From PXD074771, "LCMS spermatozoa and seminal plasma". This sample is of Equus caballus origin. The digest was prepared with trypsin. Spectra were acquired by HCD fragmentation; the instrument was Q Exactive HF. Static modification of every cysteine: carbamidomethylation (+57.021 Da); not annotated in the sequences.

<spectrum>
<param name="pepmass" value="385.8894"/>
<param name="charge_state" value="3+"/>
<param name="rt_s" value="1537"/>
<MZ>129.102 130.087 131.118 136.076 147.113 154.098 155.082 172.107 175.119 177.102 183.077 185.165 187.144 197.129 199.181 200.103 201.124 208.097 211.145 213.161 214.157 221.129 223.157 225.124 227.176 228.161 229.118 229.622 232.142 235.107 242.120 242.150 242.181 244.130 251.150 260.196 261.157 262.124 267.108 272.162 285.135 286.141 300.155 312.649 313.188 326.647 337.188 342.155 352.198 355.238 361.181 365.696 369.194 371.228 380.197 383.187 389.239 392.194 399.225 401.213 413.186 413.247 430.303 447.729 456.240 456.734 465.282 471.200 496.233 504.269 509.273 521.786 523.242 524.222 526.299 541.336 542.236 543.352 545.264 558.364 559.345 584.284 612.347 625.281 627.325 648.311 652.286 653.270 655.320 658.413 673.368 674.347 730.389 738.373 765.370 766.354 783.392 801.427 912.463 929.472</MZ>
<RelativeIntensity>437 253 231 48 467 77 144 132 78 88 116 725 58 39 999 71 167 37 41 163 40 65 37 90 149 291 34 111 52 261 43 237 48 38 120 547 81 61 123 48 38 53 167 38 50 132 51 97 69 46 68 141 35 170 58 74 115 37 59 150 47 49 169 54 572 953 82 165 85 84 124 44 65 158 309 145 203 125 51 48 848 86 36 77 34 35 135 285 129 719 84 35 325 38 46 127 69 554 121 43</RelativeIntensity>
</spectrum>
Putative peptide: LLQAGFHELK
Assignment confidence: confident, 99%
Molecular formula: C54H86N14O14
Theoretical neutral mass: 1154.6448 Da
Mass error: +1.4 ppm
Intensity explained: 45%
Backbone bonds with an ion: 9 of 9
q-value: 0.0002
Protein's organism: Equus caballus
Measured neutral mass: 1154.646 Da
Stretches of unproven order: none
Ions assigned: 147.11 is y1, 260.20 is y2, 389.24 is y3, 526.30 is y4, 673.37 is y5, 337.19 is y5(2+), 730.39 is y6, 365.70 is y6(2+), 801.43 is y7, 401.21 is y7(2+), 929.47 is y8, 521.79 is y9(2+), 227.18 is b2, 355.24 is b3, 129.10 is y1-H2O, 130.09 is y1-NH3, 371.23 is y3-H2O, 509.27 is y4-NH3, 912.46 is y8-NH3, 456.24 is y8-H2O(2+), 456.73 is y8-NH3(2+), 465.28 is b5-H2O, 612.35 is b6-H2O, 199.18 is a2, 313.19 is int(LQA), 342.16 is int(GFH), 471.20 is int(GFHE)